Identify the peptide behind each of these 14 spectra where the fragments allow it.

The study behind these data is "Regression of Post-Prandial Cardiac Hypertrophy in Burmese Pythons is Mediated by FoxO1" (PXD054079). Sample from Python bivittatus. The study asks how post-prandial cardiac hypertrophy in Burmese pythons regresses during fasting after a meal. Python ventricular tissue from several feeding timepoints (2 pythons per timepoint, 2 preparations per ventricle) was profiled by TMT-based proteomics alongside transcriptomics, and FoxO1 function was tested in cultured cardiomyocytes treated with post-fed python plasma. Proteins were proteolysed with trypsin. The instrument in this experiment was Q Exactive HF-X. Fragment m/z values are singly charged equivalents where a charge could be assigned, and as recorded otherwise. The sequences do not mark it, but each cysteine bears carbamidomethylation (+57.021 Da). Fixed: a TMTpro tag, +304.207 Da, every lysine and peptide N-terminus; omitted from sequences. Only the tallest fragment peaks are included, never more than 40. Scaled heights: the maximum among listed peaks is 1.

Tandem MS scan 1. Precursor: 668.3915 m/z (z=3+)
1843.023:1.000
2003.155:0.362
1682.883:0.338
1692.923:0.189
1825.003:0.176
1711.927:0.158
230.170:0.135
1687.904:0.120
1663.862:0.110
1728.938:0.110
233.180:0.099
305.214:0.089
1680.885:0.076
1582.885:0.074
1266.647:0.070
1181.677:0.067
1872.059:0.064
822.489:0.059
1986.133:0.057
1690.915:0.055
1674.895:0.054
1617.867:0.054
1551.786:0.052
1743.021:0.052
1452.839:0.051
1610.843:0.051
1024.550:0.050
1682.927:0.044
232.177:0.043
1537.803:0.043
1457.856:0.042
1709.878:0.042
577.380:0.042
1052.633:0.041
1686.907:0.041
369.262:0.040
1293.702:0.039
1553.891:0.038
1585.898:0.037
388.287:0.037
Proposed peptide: KSNNEKEEL
Probability correct: 90%
Alternatives: none close
Modified residues: only the fixed ones
Observed mass: 2002.153 Da
Peaks accounted for:
305.214 → whole tag
369.262 → b1^2
822.489 → y4
1052.633 → b4
1181.677 → b5
1266.647 → y8
1743.021 → b7
1872.059 → b8
2003.155 → parent

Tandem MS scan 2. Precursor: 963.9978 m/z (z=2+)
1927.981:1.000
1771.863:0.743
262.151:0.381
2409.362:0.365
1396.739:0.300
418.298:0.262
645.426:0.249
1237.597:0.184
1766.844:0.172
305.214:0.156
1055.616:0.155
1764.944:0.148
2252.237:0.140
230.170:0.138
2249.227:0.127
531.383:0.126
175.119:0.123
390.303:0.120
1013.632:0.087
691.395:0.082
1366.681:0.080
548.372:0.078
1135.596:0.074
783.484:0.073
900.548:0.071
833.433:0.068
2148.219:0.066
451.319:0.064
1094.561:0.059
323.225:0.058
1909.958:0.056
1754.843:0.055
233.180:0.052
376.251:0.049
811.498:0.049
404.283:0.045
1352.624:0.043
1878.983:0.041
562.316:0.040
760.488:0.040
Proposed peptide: AADEAAPIFQYVGDR
Probability correct: 90%
Alternatives: none close
Modified residues: only the fixed ones
Observed mass: 1925.981 Da
Peaks accounted for:
175.119 → y1
305.214 → whole tag
376.251 → b1
562.316 → b3
833.433 → b6
1094.561 → y9

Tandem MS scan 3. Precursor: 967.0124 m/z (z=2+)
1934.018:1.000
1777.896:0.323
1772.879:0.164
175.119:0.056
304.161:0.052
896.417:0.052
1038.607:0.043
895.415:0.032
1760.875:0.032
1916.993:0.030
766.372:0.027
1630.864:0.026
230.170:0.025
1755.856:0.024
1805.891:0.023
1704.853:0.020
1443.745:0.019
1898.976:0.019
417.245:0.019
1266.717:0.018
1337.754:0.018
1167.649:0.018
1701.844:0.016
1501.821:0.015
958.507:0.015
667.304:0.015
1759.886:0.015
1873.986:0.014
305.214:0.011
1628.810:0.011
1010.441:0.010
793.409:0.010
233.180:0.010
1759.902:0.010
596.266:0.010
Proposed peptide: GEKDEVAYEER
Probability correct: 90%
Alternatives: none close
Modified residues: only the fixed ones
Observed mass: 1932.010 Da
Peaks accounted for:
175.119 → y1
304.161 → y2
305.214 → whole tag
596.266 → y4
667.304 → y5
766.372 → y6
895.415 → y7
1010.441 → y8
1038.607 → b4
1167.649 → b5
1266.717 → b6
1337.754 → b7

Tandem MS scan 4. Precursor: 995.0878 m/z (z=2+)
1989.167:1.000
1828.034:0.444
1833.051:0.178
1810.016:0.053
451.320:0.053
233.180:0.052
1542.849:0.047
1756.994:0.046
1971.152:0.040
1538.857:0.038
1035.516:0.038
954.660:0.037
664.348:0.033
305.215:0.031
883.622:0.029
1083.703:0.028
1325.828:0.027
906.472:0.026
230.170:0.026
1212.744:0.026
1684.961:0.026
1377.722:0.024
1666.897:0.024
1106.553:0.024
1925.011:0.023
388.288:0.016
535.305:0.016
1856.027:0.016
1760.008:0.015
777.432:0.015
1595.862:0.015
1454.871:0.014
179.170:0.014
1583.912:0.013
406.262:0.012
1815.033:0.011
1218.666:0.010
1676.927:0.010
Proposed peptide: TEELEEAKK
Probability correct: 99%
Alternatives: none close
Modified residues: only the fixed ones
Observed mass: 1988.161 Da
Peaks accounted for:
305.215 → whole tag
406.262 → b1
451.320 → y1
535.305 → b2
664.348 → b3
777.432 → b4
883.622 → y2
906.472 → b5
954.660 → y3
1035.516 → b6
1083.703 → y4
1106.553 → b7
1212.744 → y5
1325.828 → y6
1454.871 → y7
1538.857 → b8
1583.912 → y8
1989.167 → parent

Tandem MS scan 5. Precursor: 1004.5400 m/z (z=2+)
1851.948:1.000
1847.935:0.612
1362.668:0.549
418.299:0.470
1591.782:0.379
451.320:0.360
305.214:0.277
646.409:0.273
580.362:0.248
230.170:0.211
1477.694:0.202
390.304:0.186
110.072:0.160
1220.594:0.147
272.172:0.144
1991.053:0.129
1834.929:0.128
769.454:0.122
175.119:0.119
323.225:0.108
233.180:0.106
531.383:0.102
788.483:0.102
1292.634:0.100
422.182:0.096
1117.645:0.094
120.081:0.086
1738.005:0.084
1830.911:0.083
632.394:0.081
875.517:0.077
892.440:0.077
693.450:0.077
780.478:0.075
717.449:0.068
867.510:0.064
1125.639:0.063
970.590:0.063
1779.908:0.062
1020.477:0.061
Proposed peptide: ILDAASLELLNESCR
Probability correct: 99%
Alternatives: none close
Modified residues: only the fixed ones
Observed mass: 2007.065 Da
Peaks accounted for:
175.119 → y1
305.214 → whole tag
390.304 → a1
418.299 → b1
422.182 → y3
531.383 → b2
646.409 → b3
717.449 → b4
788.483 → b5
875.517 → b6
970.590 → b7-H2O
1020.477 → y8
1117.645 → b8
1220.594 → y10
1362.668 → y12
1477.694 → y13

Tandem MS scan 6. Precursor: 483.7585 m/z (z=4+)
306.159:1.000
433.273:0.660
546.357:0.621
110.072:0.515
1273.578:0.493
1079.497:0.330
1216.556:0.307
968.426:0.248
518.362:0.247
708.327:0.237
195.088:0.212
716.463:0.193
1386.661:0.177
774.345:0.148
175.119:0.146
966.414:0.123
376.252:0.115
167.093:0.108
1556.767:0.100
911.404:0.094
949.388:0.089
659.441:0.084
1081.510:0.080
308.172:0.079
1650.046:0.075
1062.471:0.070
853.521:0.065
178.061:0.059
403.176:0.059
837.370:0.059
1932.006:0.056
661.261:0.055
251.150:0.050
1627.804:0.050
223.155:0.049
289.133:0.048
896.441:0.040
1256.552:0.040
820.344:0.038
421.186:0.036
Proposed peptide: AGLLGHLEEMRDMR
Probability correct: 99%
Alternatives: none close
Modified residues: only the fixed ones
Observed mass: 1931.005 Da
Peaks accounted for:
110.072 → imm H
167.093 → internal-GH-CO
175.119 → y1
195.088 → internal-GH
223.155 → internal-HL-CO
251.150 → internal-HL
289.133 → y2-NH3
306.159 → y2
308.172 → internal-LGH
376.252 → b1
403.176 → y3-H2O
421.186 → y3
433.273 → b2
518.362 → a3
546.357 → b3
659.441 → b4
708.327 → y5
716.463 → b5
820.344 → y6-NH3
837.370 → y6
853.521 → b6
949.388 → y7-NH3
966.414 → y7
1062.471 → y8-NH3
1079.497 → y8
1216.556 → y9
1256.552 → y10-NH3
1273.578 → y10
1386.661 → y11
1556.767 → y13
1932.006 → parent

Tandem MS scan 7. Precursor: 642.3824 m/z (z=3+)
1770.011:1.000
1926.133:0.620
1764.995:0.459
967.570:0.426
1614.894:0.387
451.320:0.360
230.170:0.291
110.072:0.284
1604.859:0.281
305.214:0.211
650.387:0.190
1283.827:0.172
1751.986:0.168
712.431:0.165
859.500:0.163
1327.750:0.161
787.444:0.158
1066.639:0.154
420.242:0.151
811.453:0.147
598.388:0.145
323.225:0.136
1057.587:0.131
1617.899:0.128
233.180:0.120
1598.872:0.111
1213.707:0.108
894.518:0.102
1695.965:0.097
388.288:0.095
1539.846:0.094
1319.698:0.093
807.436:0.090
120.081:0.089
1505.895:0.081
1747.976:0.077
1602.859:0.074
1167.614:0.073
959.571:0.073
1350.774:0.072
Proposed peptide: DKDVFNFK
Probability correct: 99%
Alternatives: none close
Modified residues: only the fixed ones
Observed mass: 1924.125 Da
Peaks accounted for:
120.081 → imm F
305.214 → whole tag
420.242 → b1
451.320 → y1
598.388 → y2
712.431 → y3
859.500 → y4
967.570 → b3
1066.639 → b4
1213.707 → b5
1327.750 → b6
1505.895 → y7

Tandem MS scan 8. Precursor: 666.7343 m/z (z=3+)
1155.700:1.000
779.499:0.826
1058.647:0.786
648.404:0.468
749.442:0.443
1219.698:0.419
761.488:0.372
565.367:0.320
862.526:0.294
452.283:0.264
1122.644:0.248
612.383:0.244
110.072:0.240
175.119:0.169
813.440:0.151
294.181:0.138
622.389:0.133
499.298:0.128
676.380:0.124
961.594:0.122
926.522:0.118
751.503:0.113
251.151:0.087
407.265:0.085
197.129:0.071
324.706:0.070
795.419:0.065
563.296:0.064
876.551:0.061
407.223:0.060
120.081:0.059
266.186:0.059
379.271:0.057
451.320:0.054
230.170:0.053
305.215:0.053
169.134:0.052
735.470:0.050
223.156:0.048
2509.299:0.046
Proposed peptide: FLTLPPVLHLQLM(+15.99)R
Probability correct: 99%
Alternatives: none close
Modified residues: oxidation on M13
Observed mass: 1997.181 Da
Peaks accounted for:
110.072 → imm H
120.081 → imm F
169.134 → internal-PV-CO
175.119 → y1
197.129 → internal-PV
223.156 → internal-LH-CO
251.151 → internal-LH
294.181 → internal-PPV
305.215 → whole tag
407.223 → y6^2
407.265 → internal-LPPV
452.283 → b1
499.298 → y4-CH4SO
563.296 → y4
565.367 → b2
612.383 → y5-CH4SO
648.404 → b3-H2O
676.380 → y5
749.442 → y6-CH4SO
751.503 → a4
761.488 → b4-H2O
779.499 → b4
813.440 → y6
862.526 → y7-CH4SO
876.551 → b5
926.522 → y7
961.594 → y8-CH4SO
1058.647 → y9-CH4SO
1122.644 → y9
1155.700 → y10-CH4SO
1219.698 → y10

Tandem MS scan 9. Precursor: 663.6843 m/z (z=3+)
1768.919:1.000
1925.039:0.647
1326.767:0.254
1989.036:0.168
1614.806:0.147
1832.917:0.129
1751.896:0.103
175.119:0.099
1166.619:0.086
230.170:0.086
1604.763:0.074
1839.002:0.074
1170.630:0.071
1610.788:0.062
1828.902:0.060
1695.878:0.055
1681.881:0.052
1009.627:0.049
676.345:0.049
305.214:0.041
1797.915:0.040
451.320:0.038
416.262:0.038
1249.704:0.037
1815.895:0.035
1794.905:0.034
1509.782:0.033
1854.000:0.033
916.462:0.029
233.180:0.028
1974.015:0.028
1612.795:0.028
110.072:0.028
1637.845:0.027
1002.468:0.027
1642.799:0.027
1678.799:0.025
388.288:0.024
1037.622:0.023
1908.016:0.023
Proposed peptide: GKENM(+15.99)EMEQLR
Probability correct: 90%
Alternatives: none close
Modified residues: oxidation on M5
Observed mass: 1988.031 Da
Peaks accounted for:
175.119 → y1
305.214 → whole tag
416.262 → y3
676.345 → y5
1002.468 → y8-CH4SO
1009.627 → a4
1037.622 → b4
1249.704 → b6-CH4SO
1509.782 → b8-CH4SO
1610.788 → y10-NH3
1637.845 → b9-CH4SO
1797.915 → b10-NH3
1989.036 → parent

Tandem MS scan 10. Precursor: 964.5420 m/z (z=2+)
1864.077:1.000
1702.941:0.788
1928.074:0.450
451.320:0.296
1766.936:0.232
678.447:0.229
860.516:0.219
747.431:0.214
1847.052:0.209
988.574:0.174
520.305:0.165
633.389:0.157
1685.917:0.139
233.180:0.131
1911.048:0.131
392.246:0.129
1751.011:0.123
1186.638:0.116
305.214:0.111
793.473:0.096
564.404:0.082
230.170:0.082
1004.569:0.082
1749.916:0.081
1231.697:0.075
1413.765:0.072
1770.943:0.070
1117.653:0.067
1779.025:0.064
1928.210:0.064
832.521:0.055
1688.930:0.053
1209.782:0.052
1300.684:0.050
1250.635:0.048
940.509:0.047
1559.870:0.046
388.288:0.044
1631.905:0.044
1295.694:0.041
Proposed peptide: SQLNLQM(+15.99)DNLK
Probability correct: 99%
Alternatives: none close
Modified residues: oxidation on M7
Observed mass: 1927.069 Da
Peaks accounted for:
305.214 → whole tag
392.246 → b1
451.320 → y1
520.305 → b2
564.404 → y2
633.389 → b3
678.447 → y3
747.431 → b4
793.473 → y4
832.521 → a5
860.516 → b5
940.509 → y5
988.574 → b6
1004.569 → y6-CH4SO
1117.653 → y7-CH4SO
1186.638 → b8-CH4SO
1231.697 → y8-CH4SO
1250.635 → b8
1295.694 → y8
1300.684 → b9-CH4SO
1413.765 → b10-CH4SO
1928.074 → parent

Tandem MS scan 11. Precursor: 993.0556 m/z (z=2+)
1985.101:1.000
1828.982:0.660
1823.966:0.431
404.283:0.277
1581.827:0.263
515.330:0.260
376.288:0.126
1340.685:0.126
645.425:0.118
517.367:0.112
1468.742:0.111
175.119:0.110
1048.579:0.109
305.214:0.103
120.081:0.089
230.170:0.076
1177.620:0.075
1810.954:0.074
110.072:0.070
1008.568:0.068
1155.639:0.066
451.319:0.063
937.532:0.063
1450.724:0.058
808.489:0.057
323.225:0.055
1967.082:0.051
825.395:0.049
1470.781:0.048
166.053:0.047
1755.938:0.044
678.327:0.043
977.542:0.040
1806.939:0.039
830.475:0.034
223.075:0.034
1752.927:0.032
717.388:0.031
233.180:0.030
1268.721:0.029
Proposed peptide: VLQYEAFISDVLQR
Probability correct: 99%
Alternatives: none close
Modified residues: only the fixed ones
Observed mass: 1984.097 Da
Peaks accounted for:
120.081 → imm F
175.119 → y1
305.214 → whole tag
376.288 → a1
404.283 → b1
515.330 → y4
517.367 → b2
645.425 → b3
717.388 → y6
808.489 → b4
830.475 → y7
937.532 → b5
977.542 → y8
1008.568 → b6
1048.579 → y9
1155.639 → b7
1177.620 → y10
1268.721 → b8
1340.685 → y11
1450.724 → y12-H2O
1468.742 → y12
1470.781 → b10
1581.827 → y13
1985.101 → parent

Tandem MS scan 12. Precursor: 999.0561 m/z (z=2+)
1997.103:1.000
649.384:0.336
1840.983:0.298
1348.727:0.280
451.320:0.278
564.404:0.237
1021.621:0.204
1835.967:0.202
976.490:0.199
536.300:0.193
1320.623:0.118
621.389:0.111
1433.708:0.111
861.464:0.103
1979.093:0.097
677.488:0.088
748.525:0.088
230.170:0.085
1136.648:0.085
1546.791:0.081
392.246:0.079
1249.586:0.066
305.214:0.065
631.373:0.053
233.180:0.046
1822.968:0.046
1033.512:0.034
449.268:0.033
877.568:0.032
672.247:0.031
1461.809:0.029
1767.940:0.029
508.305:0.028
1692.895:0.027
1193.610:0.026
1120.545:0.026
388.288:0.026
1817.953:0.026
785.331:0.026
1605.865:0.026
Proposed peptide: SGSLPDDGSEAILK
Probability correct: 99%
Alternatives: none close
Modified residues: only the fixed ones
Observed mass: 1996.098 Da
Peaks accounted for:
305.214 → whole tag
392.246 → b1
449.268 → b2
451.320 → y1
508.305 → a3
536.300 → b3
564.404 → y2
621.389 → a4
631.373 → b4-H2O
649.384 → b4
677.488 → y3
748.525 → y4
861.464 → b6
877.568 → y5
976.490 → b7
1021.621 → y7
1033.512 → b8
1120.545 → b9
1136.648 → y8
1249.586 → b10
1320.623 → b11
1348.727 → y10
1433.708 → b12
1461.809 → y11
1546.791 → b13
1605.865 → y13
1997.103 → parent

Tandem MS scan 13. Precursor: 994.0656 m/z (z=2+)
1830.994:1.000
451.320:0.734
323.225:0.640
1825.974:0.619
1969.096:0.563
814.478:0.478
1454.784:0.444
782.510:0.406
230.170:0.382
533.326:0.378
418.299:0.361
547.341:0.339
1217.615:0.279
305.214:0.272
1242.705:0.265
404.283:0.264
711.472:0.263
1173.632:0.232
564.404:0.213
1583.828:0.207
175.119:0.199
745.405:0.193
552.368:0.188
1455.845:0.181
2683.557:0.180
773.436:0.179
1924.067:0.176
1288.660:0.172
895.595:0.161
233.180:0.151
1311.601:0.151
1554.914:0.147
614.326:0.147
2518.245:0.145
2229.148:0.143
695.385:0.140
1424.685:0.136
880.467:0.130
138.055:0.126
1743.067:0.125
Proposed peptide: LNNLNTQWFTK
Probability correct: 70%
Alternatives: none close
Observed mass: 1986.117 Da
Peaks accounted for:
305.214 → whole tag
418.299 → b1
451.320 → y1
552.368 → y2

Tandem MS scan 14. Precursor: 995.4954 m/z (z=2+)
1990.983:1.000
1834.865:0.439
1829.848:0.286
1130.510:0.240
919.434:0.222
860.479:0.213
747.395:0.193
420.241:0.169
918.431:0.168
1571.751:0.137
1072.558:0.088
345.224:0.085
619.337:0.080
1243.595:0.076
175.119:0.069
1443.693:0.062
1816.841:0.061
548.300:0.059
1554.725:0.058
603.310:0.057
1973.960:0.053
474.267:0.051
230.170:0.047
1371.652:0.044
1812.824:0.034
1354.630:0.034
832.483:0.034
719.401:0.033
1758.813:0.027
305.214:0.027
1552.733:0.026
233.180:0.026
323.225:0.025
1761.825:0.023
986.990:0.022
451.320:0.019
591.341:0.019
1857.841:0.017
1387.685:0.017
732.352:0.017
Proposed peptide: DQAQLPDWEEEGLR
Probability correct: 99%
Alternatives: none close
Modified residues: only the fixed ones
Observed mass: 1988.976 Da
Peaks accounted for:
175.119 → y1
305.214 → whole tag
345.224 → y3
420.241 → b1
474.267 → y4
548.300 → b2
591.341 → a3
603.310 → y5
619.337 → b3
719.401 → a4
732.352 → y6
747.395 → b4
832.483 → a5
860.479 → b5
918.431 → y7
986.990 → parent-NH3^2
1072.558 → b7
1130.510 → y9
1243.595 → y10
1354.630 → y11-NH3
1371.652 → y11
1387.685 → b9
1552.733 → y13-H2O